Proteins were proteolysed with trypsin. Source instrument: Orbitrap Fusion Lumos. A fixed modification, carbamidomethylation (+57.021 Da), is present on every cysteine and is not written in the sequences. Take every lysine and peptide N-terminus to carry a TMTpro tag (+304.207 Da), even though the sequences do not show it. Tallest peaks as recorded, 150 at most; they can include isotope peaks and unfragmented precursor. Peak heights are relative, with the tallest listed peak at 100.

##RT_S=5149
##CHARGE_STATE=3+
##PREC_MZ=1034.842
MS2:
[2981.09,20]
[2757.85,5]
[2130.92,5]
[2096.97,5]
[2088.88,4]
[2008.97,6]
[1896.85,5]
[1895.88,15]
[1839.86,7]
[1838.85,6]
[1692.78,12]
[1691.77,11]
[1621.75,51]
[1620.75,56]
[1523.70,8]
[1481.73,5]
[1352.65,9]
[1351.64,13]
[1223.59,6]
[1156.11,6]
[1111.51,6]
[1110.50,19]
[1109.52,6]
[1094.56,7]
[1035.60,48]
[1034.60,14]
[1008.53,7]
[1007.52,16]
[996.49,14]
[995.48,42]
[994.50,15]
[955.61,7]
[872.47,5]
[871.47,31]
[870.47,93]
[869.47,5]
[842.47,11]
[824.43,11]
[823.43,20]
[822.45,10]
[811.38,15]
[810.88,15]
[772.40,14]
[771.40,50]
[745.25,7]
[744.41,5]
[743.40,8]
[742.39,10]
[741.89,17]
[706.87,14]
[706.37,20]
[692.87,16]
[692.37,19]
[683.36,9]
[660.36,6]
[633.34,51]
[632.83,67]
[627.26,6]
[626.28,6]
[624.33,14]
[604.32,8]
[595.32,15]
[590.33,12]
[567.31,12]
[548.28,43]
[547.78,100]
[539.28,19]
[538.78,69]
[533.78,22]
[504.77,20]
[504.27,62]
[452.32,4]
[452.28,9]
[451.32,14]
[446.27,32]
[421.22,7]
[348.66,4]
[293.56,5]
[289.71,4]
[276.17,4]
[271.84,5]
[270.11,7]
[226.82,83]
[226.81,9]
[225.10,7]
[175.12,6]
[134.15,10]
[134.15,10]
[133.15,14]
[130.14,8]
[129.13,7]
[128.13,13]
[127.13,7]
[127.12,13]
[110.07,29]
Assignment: FDGFVHSIGFAPGDQLDGDYVN[Deamidated]AVTR, confident, 98%
Modified residues: deamidation on N22 | Bonds covered: 21 of 25 | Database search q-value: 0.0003 | Observed mass: 3101.504 Da | Residues whose order the peaks leave open: G13-D14, G18-D19, V21-N22, A23-V24
Annotation: 110.07 -> imm(H), 127.12 -> reporter ion, 127.13 -> reporter ion, 128.13 -> reporter ion, 129.13 -> reporter ion, 130.14 -> reporter ion, 133.15 -> reporter ion, 134.15 -> reporter ion, 134.15 -> reporter ion, 175.12 -> y1, 225.10 -> int HS, 270.11 -> int PGD, 276.17 -> y2, 446.27 -> y4, 452.28 -> b1, 504.27 -> b6²⁺, 504.77 -> b6²⁺ M+1, 538.78 -> b7-H2O²⁺, 539.28 -> b7-H2O²⁺ M+1, 547.78 -> b7²⁺, 548.28 -> b7²⁺ M+1, 567.31 -> b2, 595.32 -> b8-H2O²⁺, 604.32 -> b8²⁺, 624.33 -> b3, 626.28 -> int PGDQLD, 632.83 -> b9²⁺, 633.34 -> b9²⁺ M+1, 660.36 -> y6, 706.37 -> b10²⁺, 706.87 -> b10²⁺ M+1, 741.89 -> b11²⁺, 742.39 -> b11²⁺ M+1, 743.40 -> a4, 744.41 -> a4 M+1, 771.40 -> b4, 772.40 -> b4 M+1, 810.88 -> y15²⁺, 811.38 -> y15²⁺ M+1, 823.43 -> y7, 824.43 -> y7 M+1, 842.47 -> a5, 870.47 -> b5, 871.47 -> b5 M+1, 872.47 -> b5 M+2, 995.48 -> y9, 996.49 -> y9 M+1, 1007.52 -> b6, 1008.53 -> b6 M+1, 1094.56 -> b7, 1110.50 -> y10, 1111.51 -> y10 M+1, 1223.59 -> y11, 1351.64 -> y12, 1352.65 -> y12 M+1, 1523.70 -> y14, 1620.75 -> y15, 1621.75 -> y15 M+1, 1691.77 -> y16, 1692.78 -> y16 M+1, 1838.85 -> y17, 1839.86 -> y17 M+1, 1895.88 -> y18, 2008.97 -> y19